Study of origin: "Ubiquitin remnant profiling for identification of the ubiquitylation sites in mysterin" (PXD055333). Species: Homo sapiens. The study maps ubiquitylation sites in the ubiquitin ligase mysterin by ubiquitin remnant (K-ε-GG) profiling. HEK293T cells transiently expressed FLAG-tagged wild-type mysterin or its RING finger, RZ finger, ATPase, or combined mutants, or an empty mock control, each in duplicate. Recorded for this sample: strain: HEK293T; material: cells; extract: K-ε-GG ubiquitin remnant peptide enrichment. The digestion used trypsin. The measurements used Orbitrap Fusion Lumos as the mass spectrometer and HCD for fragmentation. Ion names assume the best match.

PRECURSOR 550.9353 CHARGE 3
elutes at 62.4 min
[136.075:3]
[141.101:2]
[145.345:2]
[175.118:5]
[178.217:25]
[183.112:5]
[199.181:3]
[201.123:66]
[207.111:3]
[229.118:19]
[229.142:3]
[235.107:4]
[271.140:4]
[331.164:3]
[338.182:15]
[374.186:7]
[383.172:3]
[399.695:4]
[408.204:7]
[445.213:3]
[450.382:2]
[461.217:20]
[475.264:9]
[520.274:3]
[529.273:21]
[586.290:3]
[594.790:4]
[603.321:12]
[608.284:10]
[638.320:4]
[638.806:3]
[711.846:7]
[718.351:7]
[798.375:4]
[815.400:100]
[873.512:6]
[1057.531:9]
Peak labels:
y1: 175.118
y4: 475.264
y5: 603.321
y6: 718.351
y7: 815.400
y7^2+: 408.204
y8: 1057.531
y8^2+: 529.273
y9^2+: 594.790
y10^2+: 638.320
y11^2+: 711.846
b2: 229.118
y5-NH3: 586.290
y7-NH3: 798.375
y7-NH3^2+: 399.695
y8-H2O^2+: 520.274
b4-H2O: 445.213
a2: 201.123
internal FS-CO: 207.111
internal FS: 235.107
internal MK(+114.04): 374.186
internal SMK(+114.04): 461.217
internal FSMK(+114.04): 608.284
Match: DLFSMK(+114.04)PDQSNVR [high, 99%]
Mods: a diglycine remnant of ubiquitin on K6
Formula: C69H111N21O24S
Matched intensity: 81%
Backbone bonds with an ion: 9 of 12
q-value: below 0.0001
Source protein: Solute carrier family 12 member 7 (SLC12A7, Q9Y666)
Organism: Homo sapiens
Stretches of unproven order: D1-L2, S10-V12